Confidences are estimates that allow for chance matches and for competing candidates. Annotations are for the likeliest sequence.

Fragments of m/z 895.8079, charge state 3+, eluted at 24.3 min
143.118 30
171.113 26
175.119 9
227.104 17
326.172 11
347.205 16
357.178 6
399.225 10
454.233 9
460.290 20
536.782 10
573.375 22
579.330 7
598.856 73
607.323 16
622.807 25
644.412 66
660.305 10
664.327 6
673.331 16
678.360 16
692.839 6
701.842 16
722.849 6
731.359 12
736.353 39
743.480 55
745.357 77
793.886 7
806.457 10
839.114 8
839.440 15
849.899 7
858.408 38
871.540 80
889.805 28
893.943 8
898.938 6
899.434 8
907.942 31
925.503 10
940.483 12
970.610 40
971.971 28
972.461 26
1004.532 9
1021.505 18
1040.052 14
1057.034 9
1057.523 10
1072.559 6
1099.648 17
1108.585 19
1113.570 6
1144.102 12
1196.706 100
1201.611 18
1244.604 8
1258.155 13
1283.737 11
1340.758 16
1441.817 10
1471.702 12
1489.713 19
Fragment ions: 143.118 a2+; 171.113 b2+; 175.119 y1+; 227.104 int(PE); 326.172 int(PEV); 347.205 y3+; 357.178 int(EVQ); 399.225 b4+; 454.233 int(PEVQ); 460.290 y4+; 536.782 b10++; 573.375 y5+; 579.330 a6+; 598.856 y11++; 607.323 b6+; 622.807 b12++; 644.412 y6+; 664.327 b13-H2O++; 673.331 b13++; 678.360 b7+; 692.839 b14-H2O++; 701.842 b14++; 736.353 b15-H2O++; 743.480 y7+; 745.357 b15++; 793.886 b16++; 806.457 b8+; 849.899 b17-NH3++; 858.408 b17++; 871.540 y8+; 889.805 p-H2O+++; 898.938 b18-H2O++; 899.434 b18-NH3++; 907.942 b18++; 925.503 b9-H2O+; 940.483 y18++; 970.610 y9+; 971.971 b19++; 1004.532 y19++; 1021.505 b20++; 1040.052 y20++; 1072.559 b10+; 1099.648 y10+; 1108.585 y21++; 1113.570 b22++; 1144.102 y22++; 1196.706 y11+; 1201.611 y23++; 1244.604 b12+; 1258.155 y24++; 1283.737 y12+; 1340.758 y13+; 1441.817 y14+; 1471.702 b15-H2O+; 1489.713 b15+
Call: AVIDAHAKHEGDTGSPEVQVALLTAR (99%)
Mods: none
Theoretical neutral mass: 2684.3882 Da
Bonds covered: 21 of 25
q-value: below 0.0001
Protein match: Small ribosomal subunit protein uS15 (rpsO, Q72ER5)
Organism: Nitratidesulfovibrio vulgaris
Stretches of unproven order: A1-V2, H9-E10, G11-D12, T24-A25

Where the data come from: Organisms in this study: Nitratidesulfovibrio vulgaris str. Hildenborough and Methanococcus maripaludis S2. Sample conditions: material: whole cells; medium: CCMA medium, anaerobic, 37 °C; time: stationary phase. The proteins underwent trypsin digestion. Acquired on Orbitrap Exploris 480 with HCD.